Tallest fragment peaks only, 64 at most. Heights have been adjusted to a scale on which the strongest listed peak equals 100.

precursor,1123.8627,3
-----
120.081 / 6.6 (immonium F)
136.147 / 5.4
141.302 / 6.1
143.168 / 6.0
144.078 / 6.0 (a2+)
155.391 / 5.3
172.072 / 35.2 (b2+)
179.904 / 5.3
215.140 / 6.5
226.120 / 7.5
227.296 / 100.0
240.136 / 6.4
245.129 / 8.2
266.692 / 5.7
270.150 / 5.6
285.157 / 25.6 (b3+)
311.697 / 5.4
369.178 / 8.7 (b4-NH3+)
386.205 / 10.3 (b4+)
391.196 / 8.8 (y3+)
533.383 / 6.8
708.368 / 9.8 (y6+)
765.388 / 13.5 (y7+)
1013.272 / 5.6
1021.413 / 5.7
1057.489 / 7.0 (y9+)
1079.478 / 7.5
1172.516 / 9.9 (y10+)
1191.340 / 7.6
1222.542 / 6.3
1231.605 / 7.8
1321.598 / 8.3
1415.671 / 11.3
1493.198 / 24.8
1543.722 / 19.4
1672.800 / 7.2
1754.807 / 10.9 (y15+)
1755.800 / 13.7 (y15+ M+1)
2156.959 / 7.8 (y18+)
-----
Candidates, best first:
* NGITPFVTVFHWDTPQDLEDEYGGFLSER	90%
Modified residues: none
Cleavages seen: 10 of 28
Measured neutral mass: 3368.566 Da

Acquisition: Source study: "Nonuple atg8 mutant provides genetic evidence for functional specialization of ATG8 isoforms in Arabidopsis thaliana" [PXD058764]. The sample originates from Arabidopsis thaliana. Digested with trypsin. Measured on Orbitrap Exploris 480 (HCD).